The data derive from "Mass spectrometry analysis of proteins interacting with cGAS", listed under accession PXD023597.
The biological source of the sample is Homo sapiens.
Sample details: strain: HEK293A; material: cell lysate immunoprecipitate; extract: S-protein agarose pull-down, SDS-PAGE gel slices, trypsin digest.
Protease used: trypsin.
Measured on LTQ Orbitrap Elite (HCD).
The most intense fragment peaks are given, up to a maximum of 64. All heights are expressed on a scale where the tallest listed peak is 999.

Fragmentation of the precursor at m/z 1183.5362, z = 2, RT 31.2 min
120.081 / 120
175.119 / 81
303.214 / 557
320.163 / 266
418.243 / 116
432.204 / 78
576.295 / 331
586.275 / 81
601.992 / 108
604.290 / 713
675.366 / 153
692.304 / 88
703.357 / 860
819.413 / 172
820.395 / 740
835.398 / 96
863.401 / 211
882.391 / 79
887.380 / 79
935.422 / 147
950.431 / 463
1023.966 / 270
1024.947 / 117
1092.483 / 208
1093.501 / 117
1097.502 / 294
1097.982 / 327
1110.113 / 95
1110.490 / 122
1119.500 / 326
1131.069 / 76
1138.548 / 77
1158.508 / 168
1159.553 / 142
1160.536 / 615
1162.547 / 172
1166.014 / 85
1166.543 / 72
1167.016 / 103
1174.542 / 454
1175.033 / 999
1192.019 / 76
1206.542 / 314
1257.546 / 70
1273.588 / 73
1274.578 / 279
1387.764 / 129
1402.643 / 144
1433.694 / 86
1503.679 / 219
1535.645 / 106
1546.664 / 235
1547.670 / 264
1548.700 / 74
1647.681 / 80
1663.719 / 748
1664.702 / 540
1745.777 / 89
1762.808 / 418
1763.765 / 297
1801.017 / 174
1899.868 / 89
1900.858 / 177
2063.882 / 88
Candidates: {"TAFFHVC[Carbamidomethyl]TQNPQDSQ[Deamidated]WDRK": "80%", "TAFFHVC[Carbamidomethyl]TQNPQ[Deamidated]DSQWDRK": "10%"}
Taxon: Homo sapiens; Neutral mass: 2365.058 Da
Peak labels (top candidate):
120.081 → imm. F
303.214 → y2
320.163 → b3
418.243 → y3
432.204 → internal FFH
576.295 → a5
586.275 → b5-H2O
604.290 → b5
675.366 → a6
703.357 → b6
820.395 → y6
835.398 → a7
863.401 → b7
935.422 → y7
950.431 → y15 2+
1023.966 → y16 2+
1092.483 → b9
1097.502 → y17 2+
1110.490 → b18 2+
1160.536 → y9
1174.542 → prec-H2O 2+
1175.033 → prec-NH3 2+
1206.542 → b10
1257.546 → y10-NH3
1274.578 → y10
1402.643 → y11
1503.679 → y12
1546.664 → b13
1547.670 → b13 isotope
1663.719 → y13
1745.777 → y14-NH3
1762.808 → y14
1899.868 → y15
1900.858 → y15 isotope
2063.882 → b17